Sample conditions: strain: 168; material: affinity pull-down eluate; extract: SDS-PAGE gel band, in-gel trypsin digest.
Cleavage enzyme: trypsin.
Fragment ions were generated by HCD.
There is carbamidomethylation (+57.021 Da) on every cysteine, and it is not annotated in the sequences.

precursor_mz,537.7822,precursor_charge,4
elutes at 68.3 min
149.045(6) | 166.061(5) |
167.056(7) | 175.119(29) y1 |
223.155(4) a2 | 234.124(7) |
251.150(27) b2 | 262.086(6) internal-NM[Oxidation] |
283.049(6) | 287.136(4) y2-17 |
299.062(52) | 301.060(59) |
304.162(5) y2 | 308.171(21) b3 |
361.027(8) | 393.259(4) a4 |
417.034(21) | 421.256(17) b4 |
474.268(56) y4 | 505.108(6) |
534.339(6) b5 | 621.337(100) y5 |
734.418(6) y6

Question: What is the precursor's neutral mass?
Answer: Neutral mass = 4 × (m/z − 1.00728) = 2147.100 Da.

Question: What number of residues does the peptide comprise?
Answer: Peptide length = 19 residues.

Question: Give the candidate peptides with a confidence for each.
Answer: LHGLIGTNM[Oxidation]IM[Oxidation]NSIFGLER 99%

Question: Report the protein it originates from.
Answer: Cyclic di-AMP receptor B (darB, O31698), residues 57 to 75.

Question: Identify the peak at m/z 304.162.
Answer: m/z 304.162, ion y2, the last 2 residues (ER), charge 1+.

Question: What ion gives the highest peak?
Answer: m/z 621.337 is identified as y5, representing the last 5 residues (FGLER), charge 1+.